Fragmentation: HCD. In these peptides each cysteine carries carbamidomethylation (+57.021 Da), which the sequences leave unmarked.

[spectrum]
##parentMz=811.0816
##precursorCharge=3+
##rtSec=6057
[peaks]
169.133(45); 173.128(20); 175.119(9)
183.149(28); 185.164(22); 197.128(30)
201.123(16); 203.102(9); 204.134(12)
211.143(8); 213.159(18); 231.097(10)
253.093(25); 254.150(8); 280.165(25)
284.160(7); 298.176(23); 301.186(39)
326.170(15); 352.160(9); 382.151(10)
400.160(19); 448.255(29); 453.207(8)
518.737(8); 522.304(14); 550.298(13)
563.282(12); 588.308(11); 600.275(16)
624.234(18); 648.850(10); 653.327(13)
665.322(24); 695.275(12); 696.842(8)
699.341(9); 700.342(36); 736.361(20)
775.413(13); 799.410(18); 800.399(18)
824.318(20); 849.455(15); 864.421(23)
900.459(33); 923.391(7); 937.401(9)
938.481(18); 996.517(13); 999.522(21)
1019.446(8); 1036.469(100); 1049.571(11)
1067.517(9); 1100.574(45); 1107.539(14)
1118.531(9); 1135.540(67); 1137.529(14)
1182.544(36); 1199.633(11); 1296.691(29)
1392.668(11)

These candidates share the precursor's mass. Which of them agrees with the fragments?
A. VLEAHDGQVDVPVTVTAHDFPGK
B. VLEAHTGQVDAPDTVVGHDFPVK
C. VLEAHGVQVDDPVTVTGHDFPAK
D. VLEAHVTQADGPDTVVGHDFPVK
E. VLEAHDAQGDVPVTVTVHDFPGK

E, which is VLEAHDAQGDVPVTVTVHDFPGK. In terms of matched b and y ions, the counts are 8 for A, 3 for B, 4 for C, 3 for D and 20 for E.

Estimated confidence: 99%
Identified fragments:
  1036.469 b_10+
  1135.540 b_11+
  169.133 internal VP-CO
  1100.574 y_10+
  301.186 y_3+
  700.342 y_6+
  900.459 y_8+
  197.128 internal VP
  448.255 y_4+
  1296.691 y_12+
  253.093 internal HD
  280.165 internal PVT-H2O
  665.322 b_6+
  298.176 internal PVT
  864.421 b_8+
  185.164 a_2+
  999.522 y_9+
  173.128 internal VT-CO
  736.361 b_7+
  400.160 internal HDF
  213.159 b_2+
  799.410 y_7+
  201.123 internal VT
  1107.539 a_11+
  522.304 a_5+
  550.298 b_5+
  563.282 y_5+
  204.134 y_2+
  1199.633 y_11+
  648.850 y_12++
  352.160 internal VHD
  453.207 internal TVHD
  1019.446 b_10-NH3+
  518.737 b_10++
  284.160 y_3-NH3+
Another precursor seems to contribute: TEPIDEYCVQQLK, charge 2, m/z 811.89; its peaks: b_2+ 231.097, y_6+ 775.413, y_7+ 938.481, y_8+ 1067.517, y_9+ 1182.544